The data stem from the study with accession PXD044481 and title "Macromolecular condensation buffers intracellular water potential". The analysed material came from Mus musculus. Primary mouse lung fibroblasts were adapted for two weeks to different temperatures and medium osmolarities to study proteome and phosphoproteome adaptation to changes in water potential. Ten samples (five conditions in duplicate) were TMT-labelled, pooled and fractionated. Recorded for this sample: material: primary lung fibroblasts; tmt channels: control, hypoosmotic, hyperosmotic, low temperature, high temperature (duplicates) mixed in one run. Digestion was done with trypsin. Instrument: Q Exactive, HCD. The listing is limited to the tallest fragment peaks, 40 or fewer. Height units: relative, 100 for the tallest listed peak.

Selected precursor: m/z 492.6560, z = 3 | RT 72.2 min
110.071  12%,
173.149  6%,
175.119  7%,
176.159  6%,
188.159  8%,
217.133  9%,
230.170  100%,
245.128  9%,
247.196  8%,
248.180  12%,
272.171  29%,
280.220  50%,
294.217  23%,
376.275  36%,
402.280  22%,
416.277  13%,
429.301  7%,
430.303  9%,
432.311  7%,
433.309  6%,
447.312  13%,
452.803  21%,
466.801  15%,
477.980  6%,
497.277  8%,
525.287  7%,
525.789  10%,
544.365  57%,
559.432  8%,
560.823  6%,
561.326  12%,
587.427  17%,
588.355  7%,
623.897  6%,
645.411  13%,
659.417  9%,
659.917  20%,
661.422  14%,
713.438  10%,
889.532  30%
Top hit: (tmt)-K(tmt)PFTPAK(tmt) (prob. 99%)
Mods: a TMT 6/10/11-plex tag on the N-terminus, a TMT 6/10/11-plex tag on K1 and a TMT 6/10/11-plex tag on K7
Precursor mass error: -1.3 ppm
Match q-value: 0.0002
Protein match: Phenylalanine--tRNA ligase alpha subunit (Farsa, Q8C0C7)
Neutral mass: 1474.946 Da
Ions assigned:
230.170  cleaved tag
294.217  b1^2
376.275  y1
416.277  b3^2
429.301  y2-18
447.312  y2
466.801  b4^2
544.365  y3
559.432  a1
587.427  b1
645.411  y4
889.532  y6